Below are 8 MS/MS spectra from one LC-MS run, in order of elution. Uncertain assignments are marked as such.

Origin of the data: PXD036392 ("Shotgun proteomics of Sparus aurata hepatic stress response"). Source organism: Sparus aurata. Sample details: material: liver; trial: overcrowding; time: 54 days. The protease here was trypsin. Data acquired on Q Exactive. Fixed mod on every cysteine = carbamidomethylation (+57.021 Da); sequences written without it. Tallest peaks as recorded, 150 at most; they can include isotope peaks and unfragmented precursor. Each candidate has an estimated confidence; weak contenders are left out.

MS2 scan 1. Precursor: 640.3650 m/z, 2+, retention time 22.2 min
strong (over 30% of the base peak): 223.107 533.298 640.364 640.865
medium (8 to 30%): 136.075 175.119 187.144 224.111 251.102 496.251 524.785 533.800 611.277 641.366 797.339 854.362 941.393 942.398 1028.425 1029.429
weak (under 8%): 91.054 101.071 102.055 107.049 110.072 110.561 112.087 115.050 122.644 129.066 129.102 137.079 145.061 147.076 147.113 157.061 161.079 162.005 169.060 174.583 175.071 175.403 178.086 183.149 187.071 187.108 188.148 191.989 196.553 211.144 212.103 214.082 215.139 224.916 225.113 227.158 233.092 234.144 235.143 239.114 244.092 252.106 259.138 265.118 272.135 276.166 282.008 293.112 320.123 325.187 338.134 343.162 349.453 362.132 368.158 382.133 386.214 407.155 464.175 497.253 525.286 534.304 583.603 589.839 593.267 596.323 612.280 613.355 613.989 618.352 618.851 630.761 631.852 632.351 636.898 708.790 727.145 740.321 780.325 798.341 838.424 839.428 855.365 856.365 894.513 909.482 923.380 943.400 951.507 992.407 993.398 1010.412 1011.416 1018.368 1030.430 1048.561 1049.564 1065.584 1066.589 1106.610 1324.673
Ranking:
- TIPINQARPNR - 99%
Interpreted peaks: 101.071 = Imm-Q, 112.087 = Imm-R-17, 175.119 = y1, 187.144 = a2, 188.148 = a2+i, 215.139 = b2, 272.135 = y2-17, 325.187 = PIN internal, 386.214 = y3, 524.785 = y9-17(2+), 525.286 = y9-17(2+)+i, 533.298 = y9(2+), 533.800 = y9(2+)+i, 534.304 = y9(2+)+2i, 589.839 = y10(2+), 596.323 = y5-17, 613.355 = y5, 631.852 = precursor-17(2+), 632.351 = precursor-17(2+)+i, 640.364 = precursor(2+), 640.865 = precursor(2+)+i, 641.366 = precursor(2+)+2i, 838.424 = y7-17, 839.428 = y7-17+i, 894.513 = b8, 951.507 = y8-17, 1048.561 = y9-17, 1049.564 = y9-17+i, 1065.584 = y9, 1066.589 = y9+i

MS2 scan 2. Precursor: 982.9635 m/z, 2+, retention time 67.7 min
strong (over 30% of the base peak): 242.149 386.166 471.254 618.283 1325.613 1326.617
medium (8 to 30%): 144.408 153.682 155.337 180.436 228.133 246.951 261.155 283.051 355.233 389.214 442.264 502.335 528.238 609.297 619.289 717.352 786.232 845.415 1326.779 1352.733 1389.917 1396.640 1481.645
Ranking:
- IQIEDDGSYVQVNQDGGK - 90%
Interpreted peaks: 242.149 = b2, 261.155 = y3, 355.233 = b3, 618.283 = y6, 619.289 = y6+i, 717.352 = y7, 845.415 = y8, 1481.645 = y14

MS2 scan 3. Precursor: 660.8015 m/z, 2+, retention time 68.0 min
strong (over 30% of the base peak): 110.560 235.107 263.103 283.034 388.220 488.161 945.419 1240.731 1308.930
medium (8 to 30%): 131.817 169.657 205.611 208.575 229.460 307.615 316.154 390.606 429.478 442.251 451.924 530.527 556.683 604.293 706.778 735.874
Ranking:
- DFLPEDEDVNK - 90%
Interpreted peaks: 235.107 = a2, 263.103 = b2, 604.293 = y5, 945.419 = y8

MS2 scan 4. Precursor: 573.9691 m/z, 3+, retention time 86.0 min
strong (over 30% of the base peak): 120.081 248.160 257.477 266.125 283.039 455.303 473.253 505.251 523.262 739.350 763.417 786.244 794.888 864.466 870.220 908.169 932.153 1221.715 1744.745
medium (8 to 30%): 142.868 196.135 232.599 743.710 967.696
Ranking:
- HQGSLFSVTSDLTVTK - 90%
Interpreted peaks: 120.081 = Imm-F, 248.160 = y2, 266.125 = b2, 505.251 = b5-18, 523.262 = b5, 739.350 = b7-18, 763.417 = y7, 864.466 = y8

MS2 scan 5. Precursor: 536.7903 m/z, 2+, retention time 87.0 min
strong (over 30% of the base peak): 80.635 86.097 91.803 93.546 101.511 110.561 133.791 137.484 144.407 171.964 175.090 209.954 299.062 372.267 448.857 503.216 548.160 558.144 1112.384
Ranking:
- TSENAVPKAR - 60%
Interpreted peaks: 503.216 = b5

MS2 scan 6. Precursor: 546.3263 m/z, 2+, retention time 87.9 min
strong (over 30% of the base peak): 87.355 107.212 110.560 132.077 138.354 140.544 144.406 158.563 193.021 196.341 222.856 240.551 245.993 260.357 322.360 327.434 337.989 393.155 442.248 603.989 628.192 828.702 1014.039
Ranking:
- RWVSLRFK - 60%
Interpreted peaks: 442.248 = b3

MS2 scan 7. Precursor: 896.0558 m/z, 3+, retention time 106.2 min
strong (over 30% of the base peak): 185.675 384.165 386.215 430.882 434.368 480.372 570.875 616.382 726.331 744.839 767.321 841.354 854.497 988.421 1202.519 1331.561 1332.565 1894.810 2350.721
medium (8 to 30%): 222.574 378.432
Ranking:
- HQNGGAMAAETSTVEDVFDDTYAEK - 90%
Interpreted peaks: 384.165 = b8(2+), 726.331 = y6, 767.321 = b8, 841.354 = y7, 988.421 = y8, 1202.519 = y10, 1331.561 = y11, 1332.565 = y11+i

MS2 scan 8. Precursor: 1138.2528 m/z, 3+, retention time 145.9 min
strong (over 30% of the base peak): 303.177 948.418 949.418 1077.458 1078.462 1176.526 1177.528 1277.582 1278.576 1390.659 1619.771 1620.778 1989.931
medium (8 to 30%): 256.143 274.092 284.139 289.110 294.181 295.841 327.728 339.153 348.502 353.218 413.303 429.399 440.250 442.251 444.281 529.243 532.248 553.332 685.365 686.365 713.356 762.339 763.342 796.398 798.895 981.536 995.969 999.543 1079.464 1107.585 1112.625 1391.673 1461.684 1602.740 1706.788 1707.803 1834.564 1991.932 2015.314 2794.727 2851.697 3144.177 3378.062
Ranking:
- IASSIVAQTAGIPTLPWSGTALTVEWTENDQR - 90%
Interpreted peaks: 256.143 = PW-28 internal, 284.139 = PW internal, 303.177 = y2, 529.243 = PWSGT internal, 532.248 = y4, 553.332 = b6-18, 762.339 = y6, 763.342 = y6+i, 948.418 = y7, 949.418 = y7+i, 981.536 = b11-18, 999.543 = b11, 1077.458 = y8, 1078.462 = y8+i, 1079.464 = y8+2i, 1112.625 = b12, 1176.526 = y9, 1177.528 = y9+i, 1277.582 = y10, 1278.576 = y10+i, 1390.659 = y11, 1391.673 = y11+i, 1461.684 = y12, 1602.740 = y14-17, 1619.771 = y14, 1620.778 = y14+i, 1706.788 = y15, 1707.803 = y15+i, 1989.931 = y17